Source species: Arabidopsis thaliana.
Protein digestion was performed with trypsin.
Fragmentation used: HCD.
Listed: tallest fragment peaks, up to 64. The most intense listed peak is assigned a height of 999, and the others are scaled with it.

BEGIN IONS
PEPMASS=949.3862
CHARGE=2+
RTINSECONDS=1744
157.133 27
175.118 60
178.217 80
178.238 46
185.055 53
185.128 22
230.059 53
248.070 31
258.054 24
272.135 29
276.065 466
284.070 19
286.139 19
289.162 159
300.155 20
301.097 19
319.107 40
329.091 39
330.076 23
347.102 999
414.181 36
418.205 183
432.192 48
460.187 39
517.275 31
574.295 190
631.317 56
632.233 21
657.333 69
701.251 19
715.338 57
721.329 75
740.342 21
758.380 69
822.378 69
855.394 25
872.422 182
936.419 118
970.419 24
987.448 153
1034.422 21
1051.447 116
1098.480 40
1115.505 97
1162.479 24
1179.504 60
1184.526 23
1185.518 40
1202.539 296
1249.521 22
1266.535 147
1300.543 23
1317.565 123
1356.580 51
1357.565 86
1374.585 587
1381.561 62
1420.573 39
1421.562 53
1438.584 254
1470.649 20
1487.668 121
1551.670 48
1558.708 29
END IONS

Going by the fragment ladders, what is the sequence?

The precursor has m/z 949.3862 and charge 2+, which gives a neutral mass of 1896.758 Da.

y series, C-terminal end first, starting from the mass of water plus a proton (19.018):
y1 175.118: +156.100 = R
y2 289.162: +114.044 = N
y3 418.205: +129.043 = E
y4 517.275: +99.070 = V
y5 574.295: +57.020 = G
y6 721.329: +147.034 = M(+15.99)
y7 822.378: +101.049 = T
y8 936.419: +114.041 = N
y9 1051.447: +115.028 = D
y10 1179.504: +128.057 = Q
y11 1266.535: +87.031 = S
y12 1381.561: +115.026 = D
y13 1438.584: +57.023 = G
y14 1551.670: +113.086 = L/I
How far from the last y ion to MH+? 346.10 = a gap that may be C(+57.02) + W (this step gives no order)

b series, read from the N-terminus, beginning at a proton (1.007):
b2 276.065: +275.058 = a gap that may be C(+57.02) + D (this step gives no order)
b3 347.102: +71.037 = A
b4 460.187: +113.085 = L/I
b6 632.233: +172.046 = a gap that may be D + G (this step gives no order)

Sequence with mass gaps: <gap 275.058>ALGDSQDNTM[Oxidation]GVENR. Read L as L or I.

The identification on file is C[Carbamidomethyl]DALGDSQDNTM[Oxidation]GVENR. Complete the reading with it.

- C[Carbamidomethyl]D: calculated 275.058, observed 275.058
The peptide's calculated mass is 1896.758 Da.

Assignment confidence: very high, 99%
Fragment annotation: 157.13 is internal AL-CO, 175.12 is y1+, 185.13 is internal AL, 248.07 is a2+, 258.05 is b2-H2O+, 272.14 is y2-NH3+, 276.07 is b2+, 286.14 is internal LGD, 289.16 is y2+, 300.16 is internal DAL, 319.11 is a3+, 329.09 is b3-H2O+, 347.10 is b3+, 418.21 is y3+, 432.19 is a4+, 460.19 is b4+, 517.28 is y4+, 574.30 is y5+, 632.23 is b6+, 657.33 is y6-CH4SO+, 701.25 is b7-H2O+, 721.33 is y6+, 758.38 is y7-CH4SO+, 822.38 is y7+, 872.42 is y8-CH4SO+, 936.42 is y8+, 987.45 is y9-CH4SO+, 1034.42 is y9-NH3+, 1051.45 is y9+, 1115.51 is y10-CH4SO+, 1162.48 is y10-NH3+, 1179.50 is y10+, 1202.54 is y11-CH4SO+, 1249.52 is y11-NH3+, 1266.54 is y11+, 1317.57 is y12-CH4SO+, 1374.59 is y13-CH4SO+, 1381.56 is y12+, 1420.57 is y13-H2O+, 1421.56 is y13-NH3+, 1438.58 is y13+, 1487.67 is y14-CH4SO+, 1551.67 is y14+, 1558.71 is y15-CH4SO+